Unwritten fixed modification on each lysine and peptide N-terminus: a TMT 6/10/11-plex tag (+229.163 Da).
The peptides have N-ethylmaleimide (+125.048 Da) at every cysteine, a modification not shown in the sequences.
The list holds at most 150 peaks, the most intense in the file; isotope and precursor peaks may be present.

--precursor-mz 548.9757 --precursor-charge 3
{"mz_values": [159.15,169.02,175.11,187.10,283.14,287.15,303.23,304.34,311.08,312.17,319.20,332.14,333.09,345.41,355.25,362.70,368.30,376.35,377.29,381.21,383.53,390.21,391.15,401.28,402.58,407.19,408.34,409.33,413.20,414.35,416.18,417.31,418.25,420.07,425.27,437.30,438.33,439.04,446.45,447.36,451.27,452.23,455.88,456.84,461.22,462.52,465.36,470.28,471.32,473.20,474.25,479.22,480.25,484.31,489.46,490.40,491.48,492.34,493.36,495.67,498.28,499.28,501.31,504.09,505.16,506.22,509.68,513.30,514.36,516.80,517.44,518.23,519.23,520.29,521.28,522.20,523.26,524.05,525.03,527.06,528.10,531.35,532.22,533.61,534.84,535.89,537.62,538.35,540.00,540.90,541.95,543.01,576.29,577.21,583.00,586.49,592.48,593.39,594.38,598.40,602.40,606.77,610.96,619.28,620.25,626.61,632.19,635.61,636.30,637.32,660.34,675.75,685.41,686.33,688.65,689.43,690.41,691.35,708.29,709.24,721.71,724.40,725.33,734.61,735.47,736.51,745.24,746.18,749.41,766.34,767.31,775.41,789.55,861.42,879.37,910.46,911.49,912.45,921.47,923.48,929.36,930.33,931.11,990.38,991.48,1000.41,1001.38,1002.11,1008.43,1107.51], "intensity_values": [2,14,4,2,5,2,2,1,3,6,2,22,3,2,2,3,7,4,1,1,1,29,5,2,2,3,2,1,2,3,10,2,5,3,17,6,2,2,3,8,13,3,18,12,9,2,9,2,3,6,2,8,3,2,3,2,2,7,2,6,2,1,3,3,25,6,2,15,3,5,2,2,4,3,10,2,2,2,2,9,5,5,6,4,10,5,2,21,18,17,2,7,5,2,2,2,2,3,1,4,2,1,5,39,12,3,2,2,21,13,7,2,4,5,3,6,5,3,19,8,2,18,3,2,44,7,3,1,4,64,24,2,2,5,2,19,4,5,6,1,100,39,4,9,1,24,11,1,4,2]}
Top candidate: ENYVWSVLLHR
Confidence: 99%
Molecular formula: C74[13C]4H118N19[15N]O19
Monoisotopic mass: 1643.8987 Da
Bond coverage: 9 of 10
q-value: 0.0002
Protein's organism: Mus musculus
Measured neutral mass: 1643.905 Da
Stretches of unproven order: E1-N2
Explained peaks: 159.15: immonium W, 175.11: y1, 312.17: y2, 362.70: y6++, 407.19: y3-H2O, 425.27: y3, 455.88: y7++, 461.22: b5++, 473.20: b2, 474.25: b2 isotope, 505.16: y8++ or b6++, 521.28: y4-NH3, 522.20: y4-NH3 isotope, 538.35: y4, 619.28: b3-NH3, 620.25: b3-NH3 isotope, 636.30: b3, 724.40: y6, 725.33: y6 isotope, 735.47: b4, 736.51: b4 isotope, 910.46: y7, 911.49: y7 isotope, 921.47: b5, 1008.43: b6

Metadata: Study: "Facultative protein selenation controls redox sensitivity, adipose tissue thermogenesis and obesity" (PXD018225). The sample was obtained from Mus musculus. Protease for the digest: trypsin. Instrument: LTQ Orbitrap Velos, CID. MS2 resolution: low (0.5 m/z tolerance).